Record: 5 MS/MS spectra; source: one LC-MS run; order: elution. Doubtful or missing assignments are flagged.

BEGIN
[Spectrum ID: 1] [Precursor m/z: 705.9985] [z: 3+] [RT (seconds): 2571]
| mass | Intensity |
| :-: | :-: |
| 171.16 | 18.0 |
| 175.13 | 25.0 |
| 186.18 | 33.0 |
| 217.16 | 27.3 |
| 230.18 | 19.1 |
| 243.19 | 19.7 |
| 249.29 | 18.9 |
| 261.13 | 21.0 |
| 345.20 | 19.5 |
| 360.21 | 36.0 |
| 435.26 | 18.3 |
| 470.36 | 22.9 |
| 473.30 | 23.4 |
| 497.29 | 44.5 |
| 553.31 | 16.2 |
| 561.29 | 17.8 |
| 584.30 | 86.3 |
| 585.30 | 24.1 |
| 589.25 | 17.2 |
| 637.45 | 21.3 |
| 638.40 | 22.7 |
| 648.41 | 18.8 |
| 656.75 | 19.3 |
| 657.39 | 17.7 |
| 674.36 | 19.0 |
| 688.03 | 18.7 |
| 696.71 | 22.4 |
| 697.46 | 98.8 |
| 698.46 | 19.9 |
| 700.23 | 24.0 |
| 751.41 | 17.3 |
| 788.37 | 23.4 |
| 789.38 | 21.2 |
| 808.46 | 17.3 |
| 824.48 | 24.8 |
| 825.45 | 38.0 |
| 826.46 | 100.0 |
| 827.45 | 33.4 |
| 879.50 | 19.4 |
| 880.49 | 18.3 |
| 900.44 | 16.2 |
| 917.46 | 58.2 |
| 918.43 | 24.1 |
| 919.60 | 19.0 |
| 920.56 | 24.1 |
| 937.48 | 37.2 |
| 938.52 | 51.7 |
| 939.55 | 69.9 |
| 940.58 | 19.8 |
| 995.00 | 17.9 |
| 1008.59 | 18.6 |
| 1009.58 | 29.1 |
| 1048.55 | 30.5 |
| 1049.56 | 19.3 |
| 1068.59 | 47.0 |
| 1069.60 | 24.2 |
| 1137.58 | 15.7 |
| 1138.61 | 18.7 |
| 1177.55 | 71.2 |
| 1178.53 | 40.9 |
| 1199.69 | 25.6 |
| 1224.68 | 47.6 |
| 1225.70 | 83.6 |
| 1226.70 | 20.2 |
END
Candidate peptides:
1. KMEGDLNEMEIQ[Deamidated]LSHANR | fairly confident
Matched peaks: y1 175.13, b2-NH3 243.19, y4++ 249.29, y3 360.21, y8++ 470.36, y4 497.29, b5 561.29, y5 584.30, y5 iso1 585.30, b10++ 589.25, b6-NH3 657.39, b6 674.36, y6 697.46, y6 iso1 698.46, precursor-H2O+++ 700.23, b7 788.37, y7-H2O 808.46, y7 826.46, y7 iso1 827.45, b8-NH3 900.44, b8 917.46, b8 iso1 918.43, y8 939.55, y8 iso1 940.58, b9 1048.55, b9 iso1 1049.56, y9 1068.59, y9 iso1 1069.60, b10 1177.55, b10 iso1 1178.53, y10 1199.69

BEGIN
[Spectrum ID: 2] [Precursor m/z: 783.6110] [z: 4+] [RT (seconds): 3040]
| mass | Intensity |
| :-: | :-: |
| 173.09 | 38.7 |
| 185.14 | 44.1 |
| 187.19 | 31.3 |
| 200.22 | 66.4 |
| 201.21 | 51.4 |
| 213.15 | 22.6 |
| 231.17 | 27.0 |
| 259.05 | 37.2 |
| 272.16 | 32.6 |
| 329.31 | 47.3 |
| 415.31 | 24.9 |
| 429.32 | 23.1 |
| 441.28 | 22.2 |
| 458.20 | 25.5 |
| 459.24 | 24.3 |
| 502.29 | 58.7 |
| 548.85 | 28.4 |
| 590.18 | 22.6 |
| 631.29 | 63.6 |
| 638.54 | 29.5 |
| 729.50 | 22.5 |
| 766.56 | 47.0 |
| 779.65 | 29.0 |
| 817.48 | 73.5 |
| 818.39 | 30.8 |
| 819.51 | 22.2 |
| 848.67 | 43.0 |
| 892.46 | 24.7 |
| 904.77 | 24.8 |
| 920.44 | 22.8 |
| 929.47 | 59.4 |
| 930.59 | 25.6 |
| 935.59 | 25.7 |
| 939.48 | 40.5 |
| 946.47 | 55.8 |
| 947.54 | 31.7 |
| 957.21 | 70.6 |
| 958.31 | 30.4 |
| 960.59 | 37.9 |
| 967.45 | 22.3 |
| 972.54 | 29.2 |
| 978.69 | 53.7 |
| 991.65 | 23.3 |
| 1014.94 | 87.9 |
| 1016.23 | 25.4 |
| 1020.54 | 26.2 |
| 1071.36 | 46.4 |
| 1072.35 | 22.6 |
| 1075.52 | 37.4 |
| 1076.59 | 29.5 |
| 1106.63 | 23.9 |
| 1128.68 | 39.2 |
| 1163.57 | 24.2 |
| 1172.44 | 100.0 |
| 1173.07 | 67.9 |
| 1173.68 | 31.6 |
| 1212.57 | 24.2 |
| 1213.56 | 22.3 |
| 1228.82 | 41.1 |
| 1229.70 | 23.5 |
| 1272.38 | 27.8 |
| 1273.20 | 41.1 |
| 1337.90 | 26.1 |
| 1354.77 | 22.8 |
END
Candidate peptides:
1. AKEEMSLSDLN[Deamidated]SQDRVDHEEWEMVPR | leaning
2. AKEEMSLSDLNSQ[Deamidated]DRVDHEEWEMVPR | doubtful
Matched peaks for the leading candidate: b2 200.22, y2 272.16, b3 329.31, b4-NH3 441.28, b4 458.20, y4 502.29, y5 631.29, y15+++ 638.54, b19+++ 729.50, y6 817.48, y6 iso1 818.39, y21+++ 848.67, y22+++ 892.46, y7 946.47, y7 iso1 947.54, y15++ 957.21, b17++ 960.59, y16++ 1014.94, y17++ 1071.36, y8 1075.52, y18++ 1128.68, y19++ 1172.44, y9 1212.57, y9 iso1 1213.56, y20++ 1228.82, y21++ 1272.38, y22++ 1337.90

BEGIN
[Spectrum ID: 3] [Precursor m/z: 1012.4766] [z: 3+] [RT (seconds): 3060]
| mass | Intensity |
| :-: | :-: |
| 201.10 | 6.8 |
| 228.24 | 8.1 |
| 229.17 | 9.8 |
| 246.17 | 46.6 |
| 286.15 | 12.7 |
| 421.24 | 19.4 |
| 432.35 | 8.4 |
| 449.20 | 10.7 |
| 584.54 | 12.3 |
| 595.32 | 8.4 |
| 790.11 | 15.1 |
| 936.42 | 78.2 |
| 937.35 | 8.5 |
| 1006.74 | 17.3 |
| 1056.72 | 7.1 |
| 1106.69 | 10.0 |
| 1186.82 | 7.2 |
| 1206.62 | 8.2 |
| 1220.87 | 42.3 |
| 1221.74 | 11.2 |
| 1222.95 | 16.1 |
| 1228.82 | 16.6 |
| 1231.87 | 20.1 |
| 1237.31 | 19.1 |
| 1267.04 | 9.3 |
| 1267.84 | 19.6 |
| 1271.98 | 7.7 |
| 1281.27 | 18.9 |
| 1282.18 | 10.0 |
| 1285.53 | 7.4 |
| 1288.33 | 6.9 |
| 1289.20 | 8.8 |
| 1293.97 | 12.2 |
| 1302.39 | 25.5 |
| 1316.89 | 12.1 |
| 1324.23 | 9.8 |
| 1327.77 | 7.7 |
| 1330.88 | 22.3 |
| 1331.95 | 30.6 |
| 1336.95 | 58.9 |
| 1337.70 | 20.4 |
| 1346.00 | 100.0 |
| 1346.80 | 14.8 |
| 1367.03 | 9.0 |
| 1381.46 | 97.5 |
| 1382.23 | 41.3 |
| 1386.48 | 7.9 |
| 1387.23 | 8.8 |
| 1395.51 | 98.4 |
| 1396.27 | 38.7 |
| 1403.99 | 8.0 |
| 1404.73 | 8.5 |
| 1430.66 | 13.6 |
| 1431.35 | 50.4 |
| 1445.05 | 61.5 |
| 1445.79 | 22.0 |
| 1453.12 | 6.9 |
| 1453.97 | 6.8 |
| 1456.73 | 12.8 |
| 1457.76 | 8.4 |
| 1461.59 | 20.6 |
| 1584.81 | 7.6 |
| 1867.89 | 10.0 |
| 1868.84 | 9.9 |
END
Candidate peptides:
1. IDGYITSYREEEQ[Deamidated]PADRWTEYSVVK | tentative
Matched peaks: a2 201.10, y2-H2O 228.24, b2 or y2-NH3 229.17, y2 246.17, b3 286.15, a4 421.24, y4 432.35, b4 449.20, y9++ 584.54, y5 595.32, y23+++ 936.42, precursor-H2O+++ 1006.74, y19++ 1186.82, b20++ 1220.87, y20-H2O++ 1228.82, b21++ 1302.39, b11 1327.77, b22++ 1346.00, b23-H2O++ 1386.48, b23++ 1395.51, y23++ 1403.99, b24++ 1445.05, b12 1456.73, b12 iso1 1457.76, y24++ 1461.59

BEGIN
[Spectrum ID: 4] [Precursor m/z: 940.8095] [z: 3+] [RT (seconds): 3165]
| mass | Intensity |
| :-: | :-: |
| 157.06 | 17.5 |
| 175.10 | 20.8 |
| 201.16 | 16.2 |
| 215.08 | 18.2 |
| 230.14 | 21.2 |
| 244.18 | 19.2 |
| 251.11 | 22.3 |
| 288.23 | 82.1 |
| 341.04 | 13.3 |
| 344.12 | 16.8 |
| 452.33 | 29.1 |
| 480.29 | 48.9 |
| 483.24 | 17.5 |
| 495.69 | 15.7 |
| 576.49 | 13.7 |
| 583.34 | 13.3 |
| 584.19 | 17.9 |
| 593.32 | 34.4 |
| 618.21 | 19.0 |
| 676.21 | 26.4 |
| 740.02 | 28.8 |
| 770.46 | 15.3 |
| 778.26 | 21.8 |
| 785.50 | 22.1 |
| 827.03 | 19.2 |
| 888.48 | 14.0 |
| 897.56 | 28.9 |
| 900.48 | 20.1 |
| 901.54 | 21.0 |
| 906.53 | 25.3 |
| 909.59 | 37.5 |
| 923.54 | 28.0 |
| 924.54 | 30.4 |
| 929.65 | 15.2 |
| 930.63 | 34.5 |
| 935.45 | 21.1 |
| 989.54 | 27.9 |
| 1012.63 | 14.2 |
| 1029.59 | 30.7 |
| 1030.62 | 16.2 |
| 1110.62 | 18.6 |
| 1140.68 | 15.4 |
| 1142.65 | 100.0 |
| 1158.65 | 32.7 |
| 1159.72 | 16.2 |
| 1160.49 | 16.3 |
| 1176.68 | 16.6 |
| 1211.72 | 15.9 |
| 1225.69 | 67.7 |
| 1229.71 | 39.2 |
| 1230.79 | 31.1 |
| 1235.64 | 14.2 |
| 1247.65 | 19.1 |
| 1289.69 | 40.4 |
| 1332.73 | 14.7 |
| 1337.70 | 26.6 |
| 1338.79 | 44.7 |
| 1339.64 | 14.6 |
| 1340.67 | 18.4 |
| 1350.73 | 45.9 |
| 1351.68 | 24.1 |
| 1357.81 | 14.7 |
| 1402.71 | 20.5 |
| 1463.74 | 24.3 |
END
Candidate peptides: unidentified

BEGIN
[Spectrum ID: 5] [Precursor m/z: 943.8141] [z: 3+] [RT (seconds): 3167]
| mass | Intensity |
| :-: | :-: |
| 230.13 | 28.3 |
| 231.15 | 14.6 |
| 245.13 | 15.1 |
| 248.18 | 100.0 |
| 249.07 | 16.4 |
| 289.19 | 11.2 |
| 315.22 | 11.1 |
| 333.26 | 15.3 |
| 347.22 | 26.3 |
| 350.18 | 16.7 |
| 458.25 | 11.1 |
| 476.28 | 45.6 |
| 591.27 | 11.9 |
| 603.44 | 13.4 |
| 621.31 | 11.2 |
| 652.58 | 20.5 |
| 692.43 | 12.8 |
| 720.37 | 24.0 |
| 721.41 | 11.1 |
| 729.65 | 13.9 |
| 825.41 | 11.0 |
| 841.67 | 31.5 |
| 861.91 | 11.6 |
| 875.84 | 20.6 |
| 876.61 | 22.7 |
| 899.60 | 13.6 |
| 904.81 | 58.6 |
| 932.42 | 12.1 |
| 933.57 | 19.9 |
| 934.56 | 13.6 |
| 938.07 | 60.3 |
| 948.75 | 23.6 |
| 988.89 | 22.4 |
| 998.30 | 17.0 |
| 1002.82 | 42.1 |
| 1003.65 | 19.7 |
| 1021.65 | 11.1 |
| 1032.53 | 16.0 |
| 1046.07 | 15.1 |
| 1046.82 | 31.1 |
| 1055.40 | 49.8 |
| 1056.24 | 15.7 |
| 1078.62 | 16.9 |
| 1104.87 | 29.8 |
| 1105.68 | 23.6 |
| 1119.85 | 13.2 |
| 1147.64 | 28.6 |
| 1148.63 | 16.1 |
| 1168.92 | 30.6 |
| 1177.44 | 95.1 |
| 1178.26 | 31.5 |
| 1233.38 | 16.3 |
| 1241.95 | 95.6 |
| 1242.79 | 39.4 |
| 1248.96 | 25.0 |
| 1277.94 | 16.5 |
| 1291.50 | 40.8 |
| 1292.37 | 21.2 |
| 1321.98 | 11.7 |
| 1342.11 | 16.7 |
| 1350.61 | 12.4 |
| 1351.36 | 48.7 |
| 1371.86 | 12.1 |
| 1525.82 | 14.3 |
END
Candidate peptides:
1. KGFC[Carbamidomethyl]QVN[Deamidated]VVDRPGPPVGPVSFDEVTK | leaning
Matched peaks: y2-H2O 230.13, y2 248.18, b3-H2O 315.22, b3 333.26, y3 347.22, y4-H2O 458.25, y4 476.28, y5 591.27, b5 621.31, b6 720.37, b6 iso1 721.41, y7 825.41, y16++ 841.67, b16++ 876.61, b17++ 904.81, precursor-H2O+++ 938.07, y18++ 948.75, y19++ 998.30, b19++ 1002.82, y9 1021.65, b20++ 1046.82, y20++ 1055.40, y10 1078.62, y22++ or b22-H2O++ 1168.92, b22++ or y11 1177.44, b23++ 1241.95, b24++ 1291.50, b25++ or y25-H2O++ 1342.11, y25++ 1351.36, y13 1371.86, y15 1525.82

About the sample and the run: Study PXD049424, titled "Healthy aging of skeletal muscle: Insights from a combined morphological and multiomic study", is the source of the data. Origin (species): Homo sapiens. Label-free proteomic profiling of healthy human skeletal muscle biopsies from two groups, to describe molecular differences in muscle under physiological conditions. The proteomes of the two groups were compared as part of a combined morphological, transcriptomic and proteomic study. Sample details: material: skeletal muscle biopsy; clinical group: healthy (no neuromuscular disorder); extract: whole tissue protein lysate, tryptic digest. Digestion was done with trypsin. Which instrument and fragmentation? Orbitrap Fusion Lumos and HCD. Fragment tolerance: 0.5 m/z.